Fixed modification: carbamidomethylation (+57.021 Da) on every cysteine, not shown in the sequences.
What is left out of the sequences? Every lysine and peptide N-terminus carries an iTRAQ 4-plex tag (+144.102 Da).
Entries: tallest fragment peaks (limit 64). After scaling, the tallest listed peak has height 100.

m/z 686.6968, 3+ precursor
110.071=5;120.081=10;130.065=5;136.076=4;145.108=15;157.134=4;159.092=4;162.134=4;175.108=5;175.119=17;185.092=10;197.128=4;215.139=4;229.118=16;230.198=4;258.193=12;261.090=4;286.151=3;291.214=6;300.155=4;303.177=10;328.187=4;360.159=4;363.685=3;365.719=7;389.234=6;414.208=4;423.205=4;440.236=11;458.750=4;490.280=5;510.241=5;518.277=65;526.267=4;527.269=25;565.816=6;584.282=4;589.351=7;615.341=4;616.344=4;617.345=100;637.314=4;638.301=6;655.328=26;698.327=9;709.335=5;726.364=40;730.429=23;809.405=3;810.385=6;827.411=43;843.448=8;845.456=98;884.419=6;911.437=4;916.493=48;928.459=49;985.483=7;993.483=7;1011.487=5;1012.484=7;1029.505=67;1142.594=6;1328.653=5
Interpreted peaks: y1 +R = 175.119, y2 +Q = 303.177, y3 +H = 440.236, y4 +S = 527.269, y5 +Q = 655.328, y6 +A = 726.364, y6 2+ = 363.685, y7 +T = 827.411, y7 2+ = 414.208, y8 +T = 928.459, y9 +T = 1029.505, y10 +I = 1142.594, y12 +DA = 1328.653, b1 +I = 258.193, b2 +M = 389.234, b3 +E = 518.277, b4 +V = 617.345, b5 +I = 730.429, b6 +D = 845.456, b7 +A = 916.493, y2-NH3 = 286.151, y3-NH3 = 423.205, y4-NH3 = 510.241, y5-H2O = 637.314, y5-NH3 = 638.301, y6-NH3 = 709.335, y7-H2O = 809.405, y7-NH3 = 810.385, y8-NH3 = 911.437, y9-H2O = 1011.487, y9-NH3 = 1012.484, a1 = 230.198, a3 = 490.280, a4 = 589.351, internal IT-H2O = 197.128, internal IT = 215.139, internal EV = 229.118, internal ME = 261.090, internal IDA = 300.155, internal VID = 328.187, internal MEV = 360.159, immonium H = 110.071, whole tag = 145.108
Shortlist:
#1 IMEVIDAITTTAQSHQR (0.99)
PTMs: only the fixed ones
Calculated monoisotopic mass: 2057.0697 Da
Precursor error: -0.6 ppm
Matched intensity: 87%
Measured neutral mass: 2057.069 Da
Order not shown by the fragments: none

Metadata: The sample under study is from Mus musculus. Sample conditions: material: sperm; itraq mix: Cmtm4 knockout and wild type. The protease used was trypsin. For these measurements the instrument was Q Exactive.